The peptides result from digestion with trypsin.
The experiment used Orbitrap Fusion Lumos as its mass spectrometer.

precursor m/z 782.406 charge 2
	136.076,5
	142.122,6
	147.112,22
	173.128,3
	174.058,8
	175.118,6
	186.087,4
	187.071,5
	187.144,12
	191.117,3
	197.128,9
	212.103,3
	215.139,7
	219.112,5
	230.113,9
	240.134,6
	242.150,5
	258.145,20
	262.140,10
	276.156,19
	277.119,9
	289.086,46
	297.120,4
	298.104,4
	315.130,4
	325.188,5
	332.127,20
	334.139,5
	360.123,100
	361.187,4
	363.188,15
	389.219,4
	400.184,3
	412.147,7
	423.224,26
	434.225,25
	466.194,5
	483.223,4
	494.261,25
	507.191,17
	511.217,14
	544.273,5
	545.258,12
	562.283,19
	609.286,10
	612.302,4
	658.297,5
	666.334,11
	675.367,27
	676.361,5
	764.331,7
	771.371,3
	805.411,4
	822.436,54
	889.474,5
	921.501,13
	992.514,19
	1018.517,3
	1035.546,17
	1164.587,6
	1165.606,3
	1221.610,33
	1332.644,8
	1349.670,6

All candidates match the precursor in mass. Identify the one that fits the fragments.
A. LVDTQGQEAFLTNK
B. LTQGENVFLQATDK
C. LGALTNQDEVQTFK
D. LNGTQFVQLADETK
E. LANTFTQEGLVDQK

Candidate B, LTQGENVFLQATDK.

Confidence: confident, 99%
Marked peaks:
147.11	y1
262.14	y2
363.19	y3
434.23	y4
562.28	y5
675.37	y6
822.44	y7
921.50	y8
1035.55	y9
1164.59	y10
1221.61	y11
1349.67	y12
215.14	b2
544.27	y5-H2O
545.26	y5-NH3
805.41	y7-NH3
1018.52	y9-NH3
1332.64	y12-NH3
666.33	y12-H2O^2+
197.13	b2-H2O
325.19	b3-H2O
187.14	a2
186.09	internal-QG
187.07	internal-GE
212.10	internal-TQ-H2O
230.11	internal-TQ
242.15	internal-LQ
297.12	internal-QGE-H2O
315.13	internal-QGE
361.19	internal-NVF
389.22	internal-FLQ
400.18	internal-GENV